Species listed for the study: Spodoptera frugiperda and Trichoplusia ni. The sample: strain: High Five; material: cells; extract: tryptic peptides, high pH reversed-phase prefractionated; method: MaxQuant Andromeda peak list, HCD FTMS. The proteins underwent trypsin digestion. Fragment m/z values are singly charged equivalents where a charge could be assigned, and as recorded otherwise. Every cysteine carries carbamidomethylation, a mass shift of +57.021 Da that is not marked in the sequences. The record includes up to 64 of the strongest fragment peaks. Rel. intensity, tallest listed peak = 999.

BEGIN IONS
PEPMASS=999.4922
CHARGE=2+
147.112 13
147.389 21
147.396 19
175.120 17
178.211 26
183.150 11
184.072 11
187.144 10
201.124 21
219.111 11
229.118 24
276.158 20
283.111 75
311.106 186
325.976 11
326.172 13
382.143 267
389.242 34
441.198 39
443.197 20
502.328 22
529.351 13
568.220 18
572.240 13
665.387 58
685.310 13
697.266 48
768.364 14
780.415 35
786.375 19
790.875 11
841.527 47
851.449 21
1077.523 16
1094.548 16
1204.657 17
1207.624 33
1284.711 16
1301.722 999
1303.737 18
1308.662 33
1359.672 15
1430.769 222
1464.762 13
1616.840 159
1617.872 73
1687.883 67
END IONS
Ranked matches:
1. M(+15.99)YAWEPSFEAQILQIR	99%
PTMs: oxidation on M1; Molecular formula: C92H136N22O26S; Monoisotopic mass: 1996.9717 Da; Error: -0.9 ppm; Matched intensity: 75%; Bonds covered: 8 of 15; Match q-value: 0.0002; Protein match: ABC-type glutathione-S-conjugate transporter (LOC113497341, A0A7E5VWF1); Observed mass: 1996.970 Da; Order not shown by the fragments: M1-Y2, S7-E9, A10-I12, L13-I15
Annotation: y1 (175.120) | y4 (529.351) | y7 (841.527) | y10 (1204.657) | y11 (1301.722) | y12 (1430.769) | y13 (1616.840) | y14 (1687.883) | b2 (311.106) | b3 (382.143) | b4 (568.220) | b5 (697.266) | y11-NH3 (1284.711) | a2 (283.111)